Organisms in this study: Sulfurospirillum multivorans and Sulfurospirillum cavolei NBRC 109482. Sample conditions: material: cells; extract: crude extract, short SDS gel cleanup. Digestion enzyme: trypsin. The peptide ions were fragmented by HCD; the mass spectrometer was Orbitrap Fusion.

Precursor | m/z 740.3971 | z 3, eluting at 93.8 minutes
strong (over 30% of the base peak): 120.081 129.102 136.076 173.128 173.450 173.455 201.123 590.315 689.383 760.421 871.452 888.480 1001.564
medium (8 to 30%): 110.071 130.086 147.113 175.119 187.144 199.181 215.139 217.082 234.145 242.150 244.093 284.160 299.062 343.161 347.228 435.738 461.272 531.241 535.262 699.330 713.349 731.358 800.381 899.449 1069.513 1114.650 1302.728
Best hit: SLSETNVSVSTIIQAVENISK - 99%
Elemental formula: C94H163N25O36
Calculated monoisotopic mass: 2218.1693 Da
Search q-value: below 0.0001
Organism: Sulfurospirillum multivorans
Measured neutral mass: 2218.169 Da
Fragment annotation: 173.128 a2+ | 760.421 y7+ | 888.480 y8+ | 1001.564 y9+ | 201.123 b2+ | 689.383 y6+ | 129.102 y1-H2O+ | 871.452 y8-NH3+ | 590.315 y5+ | 234.145 y2+ | 461.272 y4+ | 147.113 y1+ | 731.358 b7+ | 242.150 int. IQ | 713.349 b7-H2O+ | 899.449 b9-H2O+ | 435.738 y8-H2O++ | 800.381 b8-H2O+ | 343.161 int. VEN | 1302.728 y12+ | 244.093 int. EN | 1114.650 y10+ | 217.082 int. SE | 347.228 y3+ | 187.144 int. TI-CO | 215.139 int. TI | 130.086 y1-NH3+